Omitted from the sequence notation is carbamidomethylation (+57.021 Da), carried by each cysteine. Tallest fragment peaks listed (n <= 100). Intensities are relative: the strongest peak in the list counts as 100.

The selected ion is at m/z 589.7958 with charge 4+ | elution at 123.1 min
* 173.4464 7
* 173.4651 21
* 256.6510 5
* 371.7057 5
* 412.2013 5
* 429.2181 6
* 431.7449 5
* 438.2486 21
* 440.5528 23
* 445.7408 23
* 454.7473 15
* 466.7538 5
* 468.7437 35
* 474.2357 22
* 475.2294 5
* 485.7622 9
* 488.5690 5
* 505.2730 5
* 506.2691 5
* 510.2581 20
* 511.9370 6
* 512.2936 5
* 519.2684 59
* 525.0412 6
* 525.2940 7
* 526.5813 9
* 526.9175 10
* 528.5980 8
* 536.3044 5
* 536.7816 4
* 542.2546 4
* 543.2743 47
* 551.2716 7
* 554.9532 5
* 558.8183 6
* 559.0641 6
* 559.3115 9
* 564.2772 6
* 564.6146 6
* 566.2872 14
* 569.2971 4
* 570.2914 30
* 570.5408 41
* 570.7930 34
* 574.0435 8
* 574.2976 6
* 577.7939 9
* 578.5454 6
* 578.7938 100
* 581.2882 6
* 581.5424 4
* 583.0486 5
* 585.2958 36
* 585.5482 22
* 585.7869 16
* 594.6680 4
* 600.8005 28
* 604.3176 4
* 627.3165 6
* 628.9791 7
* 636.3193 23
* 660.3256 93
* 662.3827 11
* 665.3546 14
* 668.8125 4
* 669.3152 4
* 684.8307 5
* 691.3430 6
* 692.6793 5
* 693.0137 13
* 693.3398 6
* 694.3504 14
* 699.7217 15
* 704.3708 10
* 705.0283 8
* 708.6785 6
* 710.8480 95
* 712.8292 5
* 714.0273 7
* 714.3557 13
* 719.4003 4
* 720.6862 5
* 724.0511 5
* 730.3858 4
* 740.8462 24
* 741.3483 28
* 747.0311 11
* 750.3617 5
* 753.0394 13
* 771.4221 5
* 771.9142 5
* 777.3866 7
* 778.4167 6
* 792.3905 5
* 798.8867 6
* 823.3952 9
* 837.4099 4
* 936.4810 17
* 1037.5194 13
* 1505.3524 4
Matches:
1) VPRPEDT(fo)LTYADLDMVHLSR (90%)
Modifications: formylation on T7 | Elemental formula: C102H162N28O34S | Calculated monoisotopic mass: 2355.1529 Da | Cleavages seen: 12 of 19 | Measured neutral mass: 2355.154 Da
Labelled peaks: y4²⁺ = 256.6510, y6²⁺ = 371.7057, b7²⁺ = 412.2013, y7²⁺ = 429.2181, y11³⁺ = 440.5528, b8²⁺ = 468.7437, y12³⁺ = 474.2357, y8²⁺ = 485.7622, b9-H2O²⁺ = 510.2581, y4 = 512.2936, b9²⁺ = 519.2684, y9²⁺ = 543.2743, y10²⁺ = 578.7938, precursor-H2O⁴⁺ = 585.2958, precursor-H2O⁴⁺+i = 585.5482, b10²⁺ = 600.8005, b11-H2O²⁺ = 627.3165, b11²⁺ = 636.3193, y11²⁺ = 660.3256, b12-H2O²⁺ = 684.8307, b6 = 694.3504, y12²⁺ = 710.8480, y18³⁺ = 720.6862, y19³⁺ = 753.0394, b14-H2O²⁺ = 798.8867, b7 = 823.3952, b8 = 936.4810, b9 = 1037.5194

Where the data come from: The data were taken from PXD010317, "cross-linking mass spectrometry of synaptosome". The sample analysed here came from Mus musculus. The sample: run type: fraction series; strain: C57BL/6; material: cerebellum; extract: synaptosome fraction; treatment: DSSO cross-linking; fraction: SCX fraction 18. The enzyme used for digestion was trypsin. Measured on LTQ Orbitrap Elite (CID).